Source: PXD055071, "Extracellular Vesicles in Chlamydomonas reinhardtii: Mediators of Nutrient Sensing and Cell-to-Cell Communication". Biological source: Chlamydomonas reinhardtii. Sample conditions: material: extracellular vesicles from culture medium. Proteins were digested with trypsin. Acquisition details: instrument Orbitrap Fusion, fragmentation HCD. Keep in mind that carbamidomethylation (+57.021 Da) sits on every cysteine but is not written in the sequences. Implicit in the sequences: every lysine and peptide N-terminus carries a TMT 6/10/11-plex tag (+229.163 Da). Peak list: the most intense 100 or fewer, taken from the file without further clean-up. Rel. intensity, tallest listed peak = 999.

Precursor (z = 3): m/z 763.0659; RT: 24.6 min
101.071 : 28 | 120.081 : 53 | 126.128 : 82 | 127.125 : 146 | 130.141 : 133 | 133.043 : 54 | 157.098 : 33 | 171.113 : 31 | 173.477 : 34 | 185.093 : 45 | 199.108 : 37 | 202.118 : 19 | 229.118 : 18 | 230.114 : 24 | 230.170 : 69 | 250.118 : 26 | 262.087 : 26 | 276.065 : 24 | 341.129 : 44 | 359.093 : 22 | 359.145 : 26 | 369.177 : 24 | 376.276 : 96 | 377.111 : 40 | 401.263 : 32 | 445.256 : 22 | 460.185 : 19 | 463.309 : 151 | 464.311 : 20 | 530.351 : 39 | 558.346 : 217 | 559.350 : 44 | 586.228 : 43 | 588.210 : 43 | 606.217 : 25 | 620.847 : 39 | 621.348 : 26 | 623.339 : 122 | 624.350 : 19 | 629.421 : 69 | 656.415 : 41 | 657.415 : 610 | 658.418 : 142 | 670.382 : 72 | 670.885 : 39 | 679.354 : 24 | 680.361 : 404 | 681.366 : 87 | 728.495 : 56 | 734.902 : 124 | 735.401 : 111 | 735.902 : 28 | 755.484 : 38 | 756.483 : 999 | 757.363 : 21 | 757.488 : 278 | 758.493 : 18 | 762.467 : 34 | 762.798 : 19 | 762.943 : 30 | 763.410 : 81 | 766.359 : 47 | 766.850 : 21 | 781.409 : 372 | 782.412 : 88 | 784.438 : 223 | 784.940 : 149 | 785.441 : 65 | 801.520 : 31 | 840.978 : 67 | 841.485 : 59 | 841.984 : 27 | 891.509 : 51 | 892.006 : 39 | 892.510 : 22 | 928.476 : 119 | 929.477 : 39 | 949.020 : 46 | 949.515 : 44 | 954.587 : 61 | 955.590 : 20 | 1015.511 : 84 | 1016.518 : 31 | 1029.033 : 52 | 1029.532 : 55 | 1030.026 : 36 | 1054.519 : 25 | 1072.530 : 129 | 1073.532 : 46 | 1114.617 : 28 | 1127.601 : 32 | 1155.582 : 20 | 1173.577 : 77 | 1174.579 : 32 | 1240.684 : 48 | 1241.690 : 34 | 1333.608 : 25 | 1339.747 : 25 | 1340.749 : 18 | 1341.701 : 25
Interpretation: GTGLVVPTCTGSFTGCSK
ID confidence: 99%
Matched intensity: 67%
Cleavages seen: 13 of 17
Organism: Chlamydomonas reinhardtii
Neutral mass: 2286.176 Da
Order not shown by the fragments: G1-L4, P7-T8
Annotated peaks:
ion	m/z
y1	376.276
y2	463.309
y3	623.339
y4	680.361
y5	781.409
y6	928.476
y7	1015.511
y8	1072.530
y9	1173.577
y10	1333.608
y12^2	766.359
b4	558.346
b5	657.415
b6	756.483
b8	954.587
b9	1114.617
y8-H2O	1054.519
b12-H2O	1341.701
a4	530.351
a5	629.421
int. GL	171.113
int. PT	199.108
int. TC	262.087
int. PTCT	460.185
Imm-F	120.081
Imm-C(cam)	133.043
intact tag	230.170
reporter ion	126.128
reporter ion	127.125
reporter ion	130.141
y2 13C	464.311
b4 13C	559.350
b5 13C	658.418
y4 13C	681.366
b6 13C	757.488
b6 13C2	758.493
y5 13C	782.412
y6 13C	929.477
b8 13C	955.590
y7 13C	1016.518
y8 13C	1073.532
y9 13C	1174.579